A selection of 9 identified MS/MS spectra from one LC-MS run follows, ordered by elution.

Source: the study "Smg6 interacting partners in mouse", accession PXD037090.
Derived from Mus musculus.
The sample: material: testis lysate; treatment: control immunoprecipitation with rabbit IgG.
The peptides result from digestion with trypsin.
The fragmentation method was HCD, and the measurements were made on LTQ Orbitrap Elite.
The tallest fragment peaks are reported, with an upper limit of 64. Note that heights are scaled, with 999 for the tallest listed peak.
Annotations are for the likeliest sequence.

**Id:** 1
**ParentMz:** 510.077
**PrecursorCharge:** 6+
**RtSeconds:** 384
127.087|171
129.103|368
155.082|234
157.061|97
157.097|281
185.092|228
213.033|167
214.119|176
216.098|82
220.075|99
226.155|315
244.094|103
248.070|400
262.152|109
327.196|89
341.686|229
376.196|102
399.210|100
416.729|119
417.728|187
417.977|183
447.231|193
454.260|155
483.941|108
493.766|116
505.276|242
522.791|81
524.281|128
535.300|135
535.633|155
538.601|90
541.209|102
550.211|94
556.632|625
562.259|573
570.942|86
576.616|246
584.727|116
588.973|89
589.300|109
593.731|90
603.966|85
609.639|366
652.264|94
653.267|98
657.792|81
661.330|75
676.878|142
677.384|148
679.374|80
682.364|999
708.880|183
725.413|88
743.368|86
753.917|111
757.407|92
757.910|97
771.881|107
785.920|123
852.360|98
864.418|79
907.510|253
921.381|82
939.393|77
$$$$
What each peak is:
262.152 → y2
399.210 → y3
682.364 → y6
341.686 → y6^2
907.510 → y8
454.260 → y8^2
522.791 → y9^2
708.880 → y12^2
757.407 → y13^2
505.276 → y13^3
785.920 → y14^2
524.281 → y14^3
556.632 → y15^3
248.070 → b2
676.878 → y12-64^2
725.413 → y13-64^2
753.917 → y14-64^2
550.211 → b12-18^2
593.731 → b13-18^2
220.075 → a2
216.098 → internal AGS
677.384 → y12-64^2 M+1
757.910 → y13^2 M+1
Call: SC[Carbamidomethyl]SQAGHAGSSSSPSPGPPM[Oxidation]KHPKPSVHSR - fairly high
Explained intensity: 42% | From protein: Nuclear transition protein 2 (Tnp2, P11378) | Residues: 40-69 | Order not shown by the fragments: S1-C2, S3-S15, P19-K21, P23-K24, P25-V27, S29-R30

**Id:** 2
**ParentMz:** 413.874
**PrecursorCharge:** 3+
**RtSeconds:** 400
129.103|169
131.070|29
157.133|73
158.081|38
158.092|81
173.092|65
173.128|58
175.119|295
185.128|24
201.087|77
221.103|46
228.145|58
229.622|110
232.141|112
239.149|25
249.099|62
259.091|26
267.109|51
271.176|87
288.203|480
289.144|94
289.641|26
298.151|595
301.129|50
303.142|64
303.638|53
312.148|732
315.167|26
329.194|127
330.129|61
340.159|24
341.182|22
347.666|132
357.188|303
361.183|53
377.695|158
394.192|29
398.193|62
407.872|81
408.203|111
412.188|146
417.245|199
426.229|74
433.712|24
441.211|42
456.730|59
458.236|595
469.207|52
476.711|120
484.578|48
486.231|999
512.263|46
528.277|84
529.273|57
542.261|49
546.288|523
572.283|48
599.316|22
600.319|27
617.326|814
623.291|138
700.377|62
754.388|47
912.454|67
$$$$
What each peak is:
175.119 → y1
288.203 → y2
417.245 → y3
546.288 → y4
617.326 → y5
754.388 → y6
377.695 → y6^2
542.261 → y9^2
228.145 → b2
357.188 → b3
486.231 → b4
623.291 → b5
312.148 → b5^2
347.666 → b6^2
412.188 → b7^2
476.711 → b8^2
158.092 → y1-17
271.176 → y2-17
528.277 → y4-18
599.316 → y5-18
340.159 → b3-17
469.207 → b4-17
303.142 → b5-18^2
303.638 → b5-17^2
329.194 → a3
458.236 → a4
407.872 → precursor-18^3
408.203 → precursor-17^3
173.092 → internal AE-28
201.087 → internal AE
249.099 → internal EH-18
259.091 → internal EE
267.109 → internal EH
330.129 → internal AEE
Call: RAEEHAEELR - high
Explained intensity: 76% | From protein: B box and SPRY domain-containing protein (Bspry, Q80YW5) | Residues: 106-115 | Order not shown by the fragments: none

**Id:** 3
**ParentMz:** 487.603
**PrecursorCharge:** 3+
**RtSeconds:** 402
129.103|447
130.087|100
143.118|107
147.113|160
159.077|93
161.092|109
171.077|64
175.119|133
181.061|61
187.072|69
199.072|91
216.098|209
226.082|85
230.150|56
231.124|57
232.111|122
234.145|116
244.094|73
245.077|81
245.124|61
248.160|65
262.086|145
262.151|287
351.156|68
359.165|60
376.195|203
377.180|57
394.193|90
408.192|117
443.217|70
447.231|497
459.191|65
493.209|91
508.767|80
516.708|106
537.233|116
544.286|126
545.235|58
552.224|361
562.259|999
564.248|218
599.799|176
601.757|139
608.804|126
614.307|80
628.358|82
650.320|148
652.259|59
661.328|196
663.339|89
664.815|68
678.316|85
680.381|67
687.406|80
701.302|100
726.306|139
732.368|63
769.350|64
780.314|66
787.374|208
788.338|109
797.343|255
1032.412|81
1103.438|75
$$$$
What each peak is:
147.113 → y1
234.145 → y2
687.406 → y6
680.381 → y12^2
129.103 → y1-18
130.087 → y1-17
628.358 → y11-17^2
171.077 → b2-18
161.092 → a2
Call: TSQVEKTPKVESK - fairly high
Explained intensity: 14% | From protein: Microtubule-associated protein 1B (Map1b, P14873) | Residues: 571-583 | Order not shown by the fragments: S2-T7, P8-E11
Looks chimeric with: TC[Carbamidomethyl]VADESHAGC[Carbamidomethyl]EK [z=3] - b2 262.086, y4 493.209, y5 564.248, y6 701.302, y7 788.338, y10 1103.438

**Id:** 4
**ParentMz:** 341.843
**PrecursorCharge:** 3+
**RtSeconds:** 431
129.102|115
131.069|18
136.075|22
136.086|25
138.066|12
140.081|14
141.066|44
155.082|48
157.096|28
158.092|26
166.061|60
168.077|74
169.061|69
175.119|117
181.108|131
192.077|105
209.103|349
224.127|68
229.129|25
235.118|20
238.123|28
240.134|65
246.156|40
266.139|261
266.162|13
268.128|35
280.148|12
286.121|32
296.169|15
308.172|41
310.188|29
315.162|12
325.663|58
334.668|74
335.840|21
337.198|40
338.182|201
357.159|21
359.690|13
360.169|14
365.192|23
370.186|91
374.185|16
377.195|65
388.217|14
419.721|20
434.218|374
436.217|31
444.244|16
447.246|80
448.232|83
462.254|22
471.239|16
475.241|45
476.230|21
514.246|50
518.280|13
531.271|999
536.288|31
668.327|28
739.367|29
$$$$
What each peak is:
175.119 → y1
246.156 → y2
377.195 → y3
434.218 → y4
531.271 → y5
266.139 → y5^2
668.327 → y6
334.668 → y6^2
739.367 → y7
370.186 → y7^2
419.721 → y8^2
280.148 → y8^3
448.232 → y9^2
229.129 → y2-17
360.169 → y3-17
514.246 → y5-17
168.077 → b2-18
169.061 → b2-17
268.128 → b3-17
338.182 → b4-18
475.241 → b5-18
476.230 → b5-17
238.123 → b5-18^2
315.162 → b7-18^2
158.092 → a2
335.840 → precursor-18^3
129.102 → internal GV-28
155.082 → internal PG
157.096 → internal GV
181.108 → internal AH-28
209.103 → internal AH
235.118 → internal HP
286.121 → internal PGM
308.172 → internal VAH
357.159 → internal PGMA
365.192 → internal GVAH
Call: QGVAHPGMAR - high
Explained intensity: 81% | From protein: Glutamine rich 2 (Qrich2, A0A140LIY9) | Residues: 1170-1179 | Order not shown by the fragments: none

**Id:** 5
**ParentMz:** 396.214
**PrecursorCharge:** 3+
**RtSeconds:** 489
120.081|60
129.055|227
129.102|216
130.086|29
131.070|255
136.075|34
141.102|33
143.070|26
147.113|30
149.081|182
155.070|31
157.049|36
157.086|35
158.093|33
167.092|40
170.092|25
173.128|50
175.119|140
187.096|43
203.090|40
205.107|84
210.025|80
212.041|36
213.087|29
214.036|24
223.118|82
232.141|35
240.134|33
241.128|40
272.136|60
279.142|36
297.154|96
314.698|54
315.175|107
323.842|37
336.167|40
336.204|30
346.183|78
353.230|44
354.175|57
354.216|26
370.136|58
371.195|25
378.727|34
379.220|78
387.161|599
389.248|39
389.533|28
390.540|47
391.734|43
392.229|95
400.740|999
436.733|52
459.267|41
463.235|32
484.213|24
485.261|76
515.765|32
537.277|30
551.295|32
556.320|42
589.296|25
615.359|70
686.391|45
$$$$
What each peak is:
175.119 → y1
389.248 → y3
400.740 → y7^2
515.765 → y9^2
272.136 → b2
387.161 → b3
484.213 → b4
158.093 → y1-17
615.359 → y5-17
686.391 → y6-17
391.734 → y7-18^2
392.229 → y7-17^2
370.136 → b3-17
390.540 → precursor-17^3
213.087 → internal DP
315.175 → internal ASR
Call: RDDPASRLTR - high
Explained intensity: 46% | From protein: KH domain-containing, RNA-binding, signal transduction-associated protein 1 (Khdrbs1, Q60749) | Residues: 4-13 | Order not shown by the fragments: A5-R7, L8-T9

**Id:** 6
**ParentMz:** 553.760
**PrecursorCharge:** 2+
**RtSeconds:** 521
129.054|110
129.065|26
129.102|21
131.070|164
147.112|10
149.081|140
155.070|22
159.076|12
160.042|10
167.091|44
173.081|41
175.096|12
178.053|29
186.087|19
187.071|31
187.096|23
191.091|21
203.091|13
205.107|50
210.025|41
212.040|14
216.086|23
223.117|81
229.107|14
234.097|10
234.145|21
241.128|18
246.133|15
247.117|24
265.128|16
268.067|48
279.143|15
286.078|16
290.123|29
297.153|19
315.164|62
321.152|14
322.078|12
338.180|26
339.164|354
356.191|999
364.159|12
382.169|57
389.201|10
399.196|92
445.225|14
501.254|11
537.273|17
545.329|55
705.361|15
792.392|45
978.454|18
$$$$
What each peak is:
147.112 → y1
234.145 → y2
545.329 → y5
705.361 → y6
792.392 → y7
978.454 → y9
129.065 → b2
186.087 → b3
129.102 → y1-18
Call: GAGESC[Carbamidomethyl]PTLSK - fairly high
Explained intensity: 8% | From protein: Transmembrane protein 247 (Tmem247, Q497K7) | Residues: 13-23 | Order not shown by the fragments: G1-A2, P7-L9

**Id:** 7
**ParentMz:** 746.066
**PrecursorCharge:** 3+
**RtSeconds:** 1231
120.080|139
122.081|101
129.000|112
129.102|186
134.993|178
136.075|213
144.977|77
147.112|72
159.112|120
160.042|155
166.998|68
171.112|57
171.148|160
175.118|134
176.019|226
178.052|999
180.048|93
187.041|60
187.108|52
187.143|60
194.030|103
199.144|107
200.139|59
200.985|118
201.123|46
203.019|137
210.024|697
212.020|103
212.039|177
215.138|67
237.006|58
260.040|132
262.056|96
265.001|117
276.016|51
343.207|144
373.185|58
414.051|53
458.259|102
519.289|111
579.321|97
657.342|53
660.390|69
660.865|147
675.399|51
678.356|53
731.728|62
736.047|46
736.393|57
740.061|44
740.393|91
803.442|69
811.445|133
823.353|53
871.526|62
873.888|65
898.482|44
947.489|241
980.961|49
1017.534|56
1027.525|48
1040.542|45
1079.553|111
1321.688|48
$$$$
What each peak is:
175.118 → y1
458.259 → y7^2
579.321 → y9^2
947.489 → y15^2
187.108 → b2
343.207 → b3
803.442 → b7
1079.553 → b9
1321.688 → b11
373.185 → y3-17
657.342 → y5-17
898.482 → y7-17
1027.525 → y8-17
159.112 → a2
740.061 → precursor-18^3
740.393 → precursor-17^3
120.080 → imm F
136.075 → imm Y
Call: SVRPYTVFELEQIRQQSR - fairly high
Explained intensity: 24% | From protein: Glutamine-rich protein 2 (Qrich2, Q3V2A7) | Residues: 300-317 | Order not shown by the fragments: S1-V2, P4-V7, F8-E9, L10-E11, Q12-S17

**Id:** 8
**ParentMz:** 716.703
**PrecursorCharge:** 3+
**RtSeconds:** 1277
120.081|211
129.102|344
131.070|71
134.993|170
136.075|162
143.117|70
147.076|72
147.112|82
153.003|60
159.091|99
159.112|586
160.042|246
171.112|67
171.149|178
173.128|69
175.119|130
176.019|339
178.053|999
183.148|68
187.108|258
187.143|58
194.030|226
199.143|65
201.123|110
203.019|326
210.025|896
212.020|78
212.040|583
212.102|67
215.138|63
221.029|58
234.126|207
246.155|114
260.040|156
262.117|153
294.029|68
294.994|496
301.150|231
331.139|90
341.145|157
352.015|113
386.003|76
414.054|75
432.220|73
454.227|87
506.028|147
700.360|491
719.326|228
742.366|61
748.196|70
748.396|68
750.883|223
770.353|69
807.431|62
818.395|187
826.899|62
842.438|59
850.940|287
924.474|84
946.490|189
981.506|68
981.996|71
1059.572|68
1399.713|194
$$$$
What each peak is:
175.119 → y1
246.155 → y2
432.220 → y4
719.326 → y7
818.395 → y8
946.490 → y9
1059.572 → y10
1399.713 → y13
700.360 → y13^2
750.883 → y14^2
807.431 → y15^2
850.940 → y16^2
924.474 → y17^2
981.506 → y18^2
187.108 → b2
301.150 → b3
742.366 → y14-17^2
159.112 → a2
341.145 → internal PNE
454.227 → internal PNEI
120.081 → imm F
Call: SVNFSLTPNEIKVSAEGEAR - high
Explained intensity: 34% | From protein: Microtubule-associated protein 1B (Map1b, P14873) | Residues: 1271-1290 | Order not shown by the fragments: S1-V2, P8-E10, S14-E16, G17-E18

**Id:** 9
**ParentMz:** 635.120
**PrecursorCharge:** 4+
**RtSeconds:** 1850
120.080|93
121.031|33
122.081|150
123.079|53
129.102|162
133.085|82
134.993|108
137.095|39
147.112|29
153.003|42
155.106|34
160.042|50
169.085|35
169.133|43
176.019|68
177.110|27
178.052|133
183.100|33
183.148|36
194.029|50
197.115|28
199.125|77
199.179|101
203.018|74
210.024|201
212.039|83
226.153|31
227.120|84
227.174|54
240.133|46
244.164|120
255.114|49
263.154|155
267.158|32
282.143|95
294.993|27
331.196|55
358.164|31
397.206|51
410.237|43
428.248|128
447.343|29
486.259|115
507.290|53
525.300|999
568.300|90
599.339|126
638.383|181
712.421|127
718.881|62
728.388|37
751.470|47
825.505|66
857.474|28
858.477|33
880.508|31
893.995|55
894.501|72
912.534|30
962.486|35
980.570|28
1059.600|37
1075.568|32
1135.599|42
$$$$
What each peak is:
147.112 → y1
244.164 → y2
331.196 → y3
428.248 → y4
525.300 → y5
263.154 → y5^2
638.383 → y6
751.470 → y7
980.570 → y10
227.174 → b2
599.339 → b5
712.421 → b6
825.505 → b7
912.534 → b8
1059.600 → b9
858.477 → b15^2
893.995 → b16^2
129.102 → y1-18
226.153 → y2-18
410.237 → y4-18
507.290 → y5-18
169.133 → b3-18^2
199.179 → a2
282.143 → internal PPS
120.080 → imm F
894.501 → b16^2 M+1
Call: ILKEDILSFLEKQTGAILPPSPK - high
Explained intensity: 57% | From protein: Lipoamide acyltransferase component of branched-chain alpha-keto acid dehydrogenase complex, mitochondrial (Dbt, P53395) | Residues: 200-222 | Order not shown by the fragments: K3-D5, L10-Q13, T14-G15